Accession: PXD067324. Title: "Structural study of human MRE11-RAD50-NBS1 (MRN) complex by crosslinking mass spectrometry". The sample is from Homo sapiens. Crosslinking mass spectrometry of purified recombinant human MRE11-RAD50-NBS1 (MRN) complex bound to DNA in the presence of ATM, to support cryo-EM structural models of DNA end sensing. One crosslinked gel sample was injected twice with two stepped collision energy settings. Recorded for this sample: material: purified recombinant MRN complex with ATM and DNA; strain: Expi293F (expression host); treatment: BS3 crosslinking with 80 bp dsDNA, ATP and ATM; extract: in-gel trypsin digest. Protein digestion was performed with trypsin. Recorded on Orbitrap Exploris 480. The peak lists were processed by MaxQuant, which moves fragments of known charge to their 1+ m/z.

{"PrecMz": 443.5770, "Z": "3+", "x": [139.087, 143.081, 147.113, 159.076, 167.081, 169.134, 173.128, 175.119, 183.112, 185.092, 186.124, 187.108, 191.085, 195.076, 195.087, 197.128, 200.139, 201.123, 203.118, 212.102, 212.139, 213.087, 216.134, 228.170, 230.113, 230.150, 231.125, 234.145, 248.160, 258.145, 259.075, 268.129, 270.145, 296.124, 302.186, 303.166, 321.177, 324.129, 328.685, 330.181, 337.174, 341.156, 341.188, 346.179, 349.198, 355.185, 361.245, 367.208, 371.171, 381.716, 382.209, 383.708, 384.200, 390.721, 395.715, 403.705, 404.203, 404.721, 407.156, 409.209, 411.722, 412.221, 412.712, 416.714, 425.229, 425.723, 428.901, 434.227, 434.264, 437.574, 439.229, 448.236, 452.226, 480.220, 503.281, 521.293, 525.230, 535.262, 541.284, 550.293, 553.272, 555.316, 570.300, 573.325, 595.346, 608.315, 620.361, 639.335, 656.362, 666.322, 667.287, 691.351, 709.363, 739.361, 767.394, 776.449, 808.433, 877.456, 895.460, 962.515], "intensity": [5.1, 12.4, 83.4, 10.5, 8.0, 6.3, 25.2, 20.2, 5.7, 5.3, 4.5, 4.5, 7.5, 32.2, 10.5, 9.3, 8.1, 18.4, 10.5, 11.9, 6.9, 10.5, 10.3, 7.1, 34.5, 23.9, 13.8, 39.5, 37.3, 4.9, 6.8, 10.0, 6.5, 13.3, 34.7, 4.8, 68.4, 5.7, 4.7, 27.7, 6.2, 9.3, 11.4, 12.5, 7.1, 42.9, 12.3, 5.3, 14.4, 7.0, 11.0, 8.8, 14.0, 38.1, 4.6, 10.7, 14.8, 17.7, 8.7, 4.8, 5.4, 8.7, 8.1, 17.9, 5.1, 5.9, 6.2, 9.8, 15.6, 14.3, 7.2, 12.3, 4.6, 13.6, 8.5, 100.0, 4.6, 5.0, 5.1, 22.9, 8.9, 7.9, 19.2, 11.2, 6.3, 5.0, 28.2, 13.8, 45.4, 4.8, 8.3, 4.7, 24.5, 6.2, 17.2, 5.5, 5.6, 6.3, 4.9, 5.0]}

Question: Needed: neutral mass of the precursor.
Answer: The neutral mass is 1327.709 Da, from (m/z − 1.00728) × 3.

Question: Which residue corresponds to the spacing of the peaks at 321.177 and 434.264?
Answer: The gap comes to 113.087. The residue that fits is leucine or isoleucine (L/I), residue mass 113.084.

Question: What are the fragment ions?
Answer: y1+ 147.113, SL-CO internal 173.128, SL-H2O internal 183.112, VS internal 187.108, HG internal 195.087, SL internal 201.123, b2-H2O+ 212.139, y2-H2O+ 216.134, b2+ 230.150, y2+ 234.145, y3-H2O+ 303.166, y3+ 321.177, HGE internal 324.129, b6-H2O++ 346.179, b3-H2O+ 349.198, b6++ 355.185, b3+ 367.208, b7-H2O++ 395.715, b7++ 404.721, y4+ 434.264, p-H2O+++ 437.574, b8-H2O++ 439.229, b8++ 448.236, KHGE internal 452.226, HGEK(+27.99) internal 480.220, y5-H2O+ 503.281, y5+ 521.293, b5-H2O+ 535.262, y10-H2O++ 541.284, y10++ 550.293, b5+ 553.272, y6+ 620.361, b6-H2O+ 691.351, b6+ 709.363, y7+ 776.449, b7+ 808.433, b8-H2O+ 877.456, b8+ 895.460, y9+ 962.515

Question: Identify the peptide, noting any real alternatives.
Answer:
#1 TKHGEK(+27.99)VSLSSK 0.90